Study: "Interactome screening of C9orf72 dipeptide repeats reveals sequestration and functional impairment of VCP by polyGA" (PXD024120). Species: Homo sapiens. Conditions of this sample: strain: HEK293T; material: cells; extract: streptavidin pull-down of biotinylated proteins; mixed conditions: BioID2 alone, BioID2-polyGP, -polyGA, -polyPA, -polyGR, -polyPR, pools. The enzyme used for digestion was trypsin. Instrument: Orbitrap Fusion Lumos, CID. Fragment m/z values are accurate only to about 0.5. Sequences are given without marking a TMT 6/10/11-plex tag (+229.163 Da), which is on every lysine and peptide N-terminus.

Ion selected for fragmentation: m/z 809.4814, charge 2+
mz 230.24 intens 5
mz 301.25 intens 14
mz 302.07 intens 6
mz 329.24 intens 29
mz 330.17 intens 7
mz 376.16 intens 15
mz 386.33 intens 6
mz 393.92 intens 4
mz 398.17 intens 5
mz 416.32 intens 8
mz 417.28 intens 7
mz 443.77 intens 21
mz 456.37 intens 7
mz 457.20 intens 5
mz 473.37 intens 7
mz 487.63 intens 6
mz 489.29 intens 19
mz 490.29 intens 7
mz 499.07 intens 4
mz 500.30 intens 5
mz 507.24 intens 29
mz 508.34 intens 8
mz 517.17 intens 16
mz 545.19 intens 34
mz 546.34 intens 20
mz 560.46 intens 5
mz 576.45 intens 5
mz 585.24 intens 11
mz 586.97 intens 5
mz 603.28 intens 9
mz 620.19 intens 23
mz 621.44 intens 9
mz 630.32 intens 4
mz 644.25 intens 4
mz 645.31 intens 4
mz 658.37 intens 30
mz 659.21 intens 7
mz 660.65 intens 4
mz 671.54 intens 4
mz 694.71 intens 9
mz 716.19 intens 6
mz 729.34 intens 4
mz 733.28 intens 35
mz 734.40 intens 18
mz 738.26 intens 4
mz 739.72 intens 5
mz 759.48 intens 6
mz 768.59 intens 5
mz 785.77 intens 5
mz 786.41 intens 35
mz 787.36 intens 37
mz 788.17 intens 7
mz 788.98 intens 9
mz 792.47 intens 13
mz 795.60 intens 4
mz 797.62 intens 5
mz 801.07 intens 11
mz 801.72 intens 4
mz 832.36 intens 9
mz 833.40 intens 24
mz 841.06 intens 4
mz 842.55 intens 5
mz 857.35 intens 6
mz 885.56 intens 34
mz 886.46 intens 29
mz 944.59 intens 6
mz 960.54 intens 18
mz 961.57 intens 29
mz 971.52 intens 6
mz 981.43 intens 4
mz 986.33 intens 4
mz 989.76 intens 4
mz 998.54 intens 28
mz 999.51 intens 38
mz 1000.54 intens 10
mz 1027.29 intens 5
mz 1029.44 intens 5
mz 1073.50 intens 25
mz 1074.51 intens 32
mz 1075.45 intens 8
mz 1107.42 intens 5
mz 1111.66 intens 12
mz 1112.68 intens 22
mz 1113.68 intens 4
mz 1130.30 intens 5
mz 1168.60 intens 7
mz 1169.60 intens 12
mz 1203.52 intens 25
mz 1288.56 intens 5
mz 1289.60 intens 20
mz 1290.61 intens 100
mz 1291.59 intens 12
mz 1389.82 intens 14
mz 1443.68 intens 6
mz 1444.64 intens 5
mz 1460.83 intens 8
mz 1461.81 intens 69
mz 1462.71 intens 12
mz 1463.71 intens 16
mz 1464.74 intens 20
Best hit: VSELQVLLGFAGR [99%]
Formula: C71[13C]4H125N18[15N]O20
Calculated mass: 1616.9453 Da
Error: +1.8 ppm
Measured neutral mass: 1616.948 Da
Marked peaks: 301.25 -> a1, 329.24 -> b1, 398.17 -> b2-H2O, 416.32 -> b2, 489.29 -> y5-H2O, 507.24 -> y5, 508.34 -> y5 13C, 517.17 -> a3, 545.19 -> b3, 603.28 -> y6-NH3, 620.19 -> y6, 630.32 -> a4, 658.37 -> b4, 659.21 -> b4 13C, 733.28 -> y7, 734.40 -> y7 13C, 786.41 -> b5, 832.36 -> y8, 885.56 -> b6, 960.54 -> y9, 981.43 -> b7-NH3, 998.54 -> b7, 1073.50 -> y10, 1111.66 -> b8, 1168.60 -> b9, 1289.60 -> y12, 1443.68 -> b12, 1444.64 -> b12 13C